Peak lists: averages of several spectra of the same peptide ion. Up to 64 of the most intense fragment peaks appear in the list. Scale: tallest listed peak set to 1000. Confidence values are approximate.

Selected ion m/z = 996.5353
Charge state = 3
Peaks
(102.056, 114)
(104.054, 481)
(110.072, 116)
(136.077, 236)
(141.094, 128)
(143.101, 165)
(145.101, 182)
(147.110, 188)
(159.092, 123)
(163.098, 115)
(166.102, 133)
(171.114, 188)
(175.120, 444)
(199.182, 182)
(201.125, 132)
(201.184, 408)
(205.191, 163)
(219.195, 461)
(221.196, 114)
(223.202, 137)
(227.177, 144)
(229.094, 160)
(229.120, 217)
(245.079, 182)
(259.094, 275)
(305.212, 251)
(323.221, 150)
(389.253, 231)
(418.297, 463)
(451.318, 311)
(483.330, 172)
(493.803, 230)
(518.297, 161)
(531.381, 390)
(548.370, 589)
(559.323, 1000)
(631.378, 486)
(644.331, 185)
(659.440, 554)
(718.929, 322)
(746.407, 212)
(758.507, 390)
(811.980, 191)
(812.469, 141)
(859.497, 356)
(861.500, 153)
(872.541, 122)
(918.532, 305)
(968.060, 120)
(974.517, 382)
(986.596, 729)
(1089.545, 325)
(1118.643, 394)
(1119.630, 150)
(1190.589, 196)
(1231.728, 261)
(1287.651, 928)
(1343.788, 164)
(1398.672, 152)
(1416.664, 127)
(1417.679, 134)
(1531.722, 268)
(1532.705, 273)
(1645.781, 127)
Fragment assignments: {"E immonium": 102.056, "M immonium": 104.054, "y1": 175.120, "int LL-28": 199.182, "int LD-28": 201.125, "int LL": 227.177, "int GGN": 229.094, "int LD": 229.120, "int DE": 245.079, "tag ion": 305.212, "y3": 389.253, "b1": 418.297, "y4": 518.297, "b2": 531.381, "y5": 631.378, "y11^2": 644.331, "b3": 659.440, "y6": 746.407, "b4": 758.507, "y7": 859.497, "b6": 872.541, "y8": 974.517, "b7": 986.596, "y9": 1089.545, "y10": 1190.589, "y11": 1287.651, "b10": 1343.788, "y12-18": 1398.672, "y12": 1416.664, "y12 13C": 1417.679, "y13": 1531.722, "y13 13C": 1532.705}
Call: [+304.2054]-LLQVGGNMLLLDEPTN[+0.9840]DLDIETLR
Match confidence: secure, 99%
Modified residues: an iTRAQ 8-plex tag on the N-terminus and deamidation on N16; Chemical formula: C123[13C]7H219N32[15N]O44S; Calculated monoisotopic mass: 2986.5840 Da; Intensity explained: 55%; Protein's organism: Escherichia coli

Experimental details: The sample material stems from Escherichia coli. MS2 fragmentation method: HCD.